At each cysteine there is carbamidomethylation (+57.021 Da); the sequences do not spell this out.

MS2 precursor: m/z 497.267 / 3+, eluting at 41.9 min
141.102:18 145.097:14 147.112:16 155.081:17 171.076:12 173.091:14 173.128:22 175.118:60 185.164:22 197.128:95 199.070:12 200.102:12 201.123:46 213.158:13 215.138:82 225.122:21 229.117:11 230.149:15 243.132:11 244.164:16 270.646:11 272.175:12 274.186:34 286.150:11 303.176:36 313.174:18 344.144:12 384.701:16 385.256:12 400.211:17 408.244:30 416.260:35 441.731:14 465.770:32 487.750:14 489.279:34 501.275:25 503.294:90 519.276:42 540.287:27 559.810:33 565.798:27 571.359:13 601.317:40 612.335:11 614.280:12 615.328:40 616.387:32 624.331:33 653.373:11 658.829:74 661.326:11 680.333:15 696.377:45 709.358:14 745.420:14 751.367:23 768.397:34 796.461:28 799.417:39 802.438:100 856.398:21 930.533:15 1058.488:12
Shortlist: {"EIESTKGELSIQR": "99%"}
Elemental formula: C62H108N18O24
Intensity explained: 36%
From protein: Protein Spindly (SPDL1, Q96EA4)
Residues: 381-393
Taxon: Homo sapiens
Residues the ladder does not order: E1-I2, S4-T5, E8-L9
Labelled peaks: y1 (175.118); a2 (215.138); b2-18 (225.122); b2 (243.132); y2-17 (286.150); y2 (303.176); y3 (416.260); y8^2+ (465.770); y4 (503.294); y10^2+ (559.810); y11-18^2+ (615.328); y11^2+ (624.331); y6 (745.420); y7 (802.438); b8-18 (856.398); y8 (930.533)

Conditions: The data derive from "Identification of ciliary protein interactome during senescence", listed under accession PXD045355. Source species: Homo sapiens. The study asks how the ciliary protein FBF1 moves from the ciliary base to the nucleus during senescence in stressed renal epithelial cells. BirA-based proximity labelling with FBF1 as bait (compared with BirA alone) was done in unirradiated cells and 10 days after ionizing radiation. APEX2 proximity labelling with CENEXIN1 (ODF2) as bait (compared with APEX2 alone) identified further interactors. Sample conditions: strain: RPTEC/TERT1; material: renal proximal tubular epithelial cells; genotype: APEX2 only; extract: streptavidin enrichment of biotinylated proteins. Protease for the digest: trypsin. Data were collected on Q Exactive.